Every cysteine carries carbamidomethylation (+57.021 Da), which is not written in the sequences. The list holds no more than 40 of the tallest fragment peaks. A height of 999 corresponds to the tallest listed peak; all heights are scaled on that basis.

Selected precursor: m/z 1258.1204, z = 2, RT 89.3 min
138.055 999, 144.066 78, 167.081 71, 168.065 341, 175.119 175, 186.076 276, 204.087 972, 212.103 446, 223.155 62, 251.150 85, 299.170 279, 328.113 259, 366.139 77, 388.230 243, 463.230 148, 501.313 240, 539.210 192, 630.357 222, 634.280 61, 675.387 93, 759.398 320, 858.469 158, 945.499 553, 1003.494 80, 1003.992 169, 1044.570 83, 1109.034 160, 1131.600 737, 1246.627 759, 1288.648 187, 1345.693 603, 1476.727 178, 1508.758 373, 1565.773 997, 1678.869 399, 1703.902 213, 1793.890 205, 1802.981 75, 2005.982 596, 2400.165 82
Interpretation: LGQPNPDDLGYVDSVSVEEIGGVR
Estimated confidence: 99%
Mods: none
Calculated mass: 2514.2238 Da
Error: +1.0 ppm
Share of listed intensity explained: 67%
Bond coverage: 17 of 23
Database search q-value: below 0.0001
Neutral mass: 2514.226 Da
Residues whose order the peaks leave open: L1-Q3, P4-N5, P6-D7, G21-V23
Identified fragments: [(1565.773, "y15"), (1246.627, "y12"), (1131.600, "y11"), (1345.693, "y13"), (2005.982, "y19"), (945.499, "y9"), (212.103, "PN internal"), (1678.869, "y16"), (1508.758, "y14"), (759.398, "y7"), (299.170, "b3"), (328.113, "PDD internal"), (388.230, "y4"), (501.313, "y5"), (630.357, "y6"), (1793.890, "y17"), (539.210, "PNPDD internal"), (175.119, "y1"), (1003.992, "y19²⁺ isotope"), (1109.034, "y21²⁺"), (858.469, "y8"), (1044.570, "y10"), (1003.494, "y19²⁺")]

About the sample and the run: Derived from Cajanus cajan. The sample: material: leaf. Proteins were proteolysed with trypsin. Measurements were performed with Q Exactive HF as the instrument.